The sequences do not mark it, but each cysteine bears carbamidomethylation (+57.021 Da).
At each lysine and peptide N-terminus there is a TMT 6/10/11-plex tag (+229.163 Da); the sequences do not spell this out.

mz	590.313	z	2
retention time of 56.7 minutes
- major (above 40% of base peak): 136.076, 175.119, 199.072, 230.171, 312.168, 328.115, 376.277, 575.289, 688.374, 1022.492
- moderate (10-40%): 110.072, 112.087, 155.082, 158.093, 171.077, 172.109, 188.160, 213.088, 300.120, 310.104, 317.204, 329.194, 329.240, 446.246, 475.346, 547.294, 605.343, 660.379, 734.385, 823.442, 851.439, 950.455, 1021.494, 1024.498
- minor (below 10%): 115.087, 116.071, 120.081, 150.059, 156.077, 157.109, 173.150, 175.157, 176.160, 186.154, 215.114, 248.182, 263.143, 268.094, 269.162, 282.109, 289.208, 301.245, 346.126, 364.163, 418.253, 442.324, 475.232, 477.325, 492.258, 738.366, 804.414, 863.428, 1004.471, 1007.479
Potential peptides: {"SEELYPGR": "99%"}
Molecular formula: C49[13C]4H83N12[15N]O17
Calculated mass: 1178.6134 Da
Precursor neutral mass: 1178.611 Da
Order taken from the database: P6-G7
Peaks accounted for: 112.087: immonium R-NH3 | 136.076: immonium Y | 155.082: int(PG) | 157.109: y1-H2O | 158.093: y1-NH3 | 175.119: y1 | 215.114: y2-NH3 | 230.171: whole tag | 289.208: a1 | 312.168: y3-NH3 | 317.204: b1 | 329.194: y3 | 418.253: a2 | 446.246: b2 | 475.232: y4-NH3 | 492.258: y4 | 547.294: a3 | 575.289: b3 | 605.343: y5 | 660.379: a4 | 688.374: b4 | 734.385: y6 | 823.442: a5 | 851.439: b5 | 863.428: y7

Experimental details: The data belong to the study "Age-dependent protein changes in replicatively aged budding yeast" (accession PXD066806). The origin of the sample is Saccharomyces cerevisiae. Recorded for this sample: strain: BY4743 (diploid); material: isolated nuclei. The protein sample was treated with trypsin for digestion. Instrument used: Q Exactive.